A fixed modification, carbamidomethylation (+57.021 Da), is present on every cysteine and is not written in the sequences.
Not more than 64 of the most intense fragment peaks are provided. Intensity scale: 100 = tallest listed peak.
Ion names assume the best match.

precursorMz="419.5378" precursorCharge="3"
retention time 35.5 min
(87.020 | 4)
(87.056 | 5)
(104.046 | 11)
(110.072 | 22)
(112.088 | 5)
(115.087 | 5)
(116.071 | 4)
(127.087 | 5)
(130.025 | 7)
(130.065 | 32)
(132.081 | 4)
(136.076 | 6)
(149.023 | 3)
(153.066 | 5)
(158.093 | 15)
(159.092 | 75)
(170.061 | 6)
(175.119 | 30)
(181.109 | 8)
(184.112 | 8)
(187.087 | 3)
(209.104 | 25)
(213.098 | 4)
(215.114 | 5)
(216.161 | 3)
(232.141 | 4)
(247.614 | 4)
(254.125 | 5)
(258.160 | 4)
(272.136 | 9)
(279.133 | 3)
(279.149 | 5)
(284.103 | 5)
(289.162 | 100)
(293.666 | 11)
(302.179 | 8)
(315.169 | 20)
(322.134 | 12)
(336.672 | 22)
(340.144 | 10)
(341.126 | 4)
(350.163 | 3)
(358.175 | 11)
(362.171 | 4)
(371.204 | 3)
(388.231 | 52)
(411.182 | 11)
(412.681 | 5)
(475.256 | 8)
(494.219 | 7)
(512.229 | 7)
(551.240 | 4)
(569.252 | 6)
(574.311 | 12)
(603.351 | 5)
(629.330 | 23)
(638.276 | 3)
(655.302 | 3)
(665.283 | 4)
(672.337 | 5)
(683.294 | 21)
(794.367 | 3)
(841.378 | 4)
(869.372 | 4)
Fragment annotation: 289.162: y3 | 159.092: imm(W) | 388.231: y4 | 175.119: y1 | 209.104: b2 | 110.072: imm(H) | 683.294: b7 | 158.093: y1-NH3 | 322.134: b3-H2O | 574.311: y5 | 411.182: b4 | 340.144: b3 | 272.136: y3-NH3 | 181.109: a2 | 494.219: b5-H2O | 512.229: b5 | 569.252: b6 | 87.056: imm(N) | 215.114: y2-NH3 | 279.149: y5-NH3²⁺ | 112.088: imm(R-NH3) | 247.614: b5-H2O²⁺ | 869.372: b8 | 665.283: b7-H2O | 551.240: b6-H2O | 841.378: a8 | 232.141: y2 | 371.204: y4-NH3 | 655.302: a7
Suggested sequence: HAMATGNWVGGR
Confidence: 0.99
Molecular formula: C53H81N19O15S
Calculated monoisotopic mass: 1255.5880 Da
Precursor mass error: +2.8 ppm
Share of listed intensity explained: 64%
Bonds covered: 10 of 11
Observed mass: 1255.592 Da
Residues whose order the peaks leave open: H1-A2

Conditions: Species of origin: Methanococcus maripaludis. The study asks which genes and proteins of the methanogenic archaeon Methanococcus maripaludis respond to selenium supply. Five replicate cultures grown with selenite (culture 0) were serially passaged eight times in selenium-free medium (cultures 1 to 8), and the proteome and transcriptome of selenium-adequate and selenium-depleted cells were compared. Selenium sources and putative transporter mutants were further tested with a reporter strain. Cell pellets lysed in urea/thiourea, reduced with DTT, alkylated with iodoacetamide, trypsin digested, ZipTip C18 desalted; nanoLC on Acclaim PepMap C18 with label-free DDA on a Q Exactive HF via NanoMate. Recorded for this sample: strain: JJ (DSM 2067); genome: CP026606; material: cells; medium: McSe medium. Proteins were digested with trypsin. For these spectra the fragmentation method was HCD.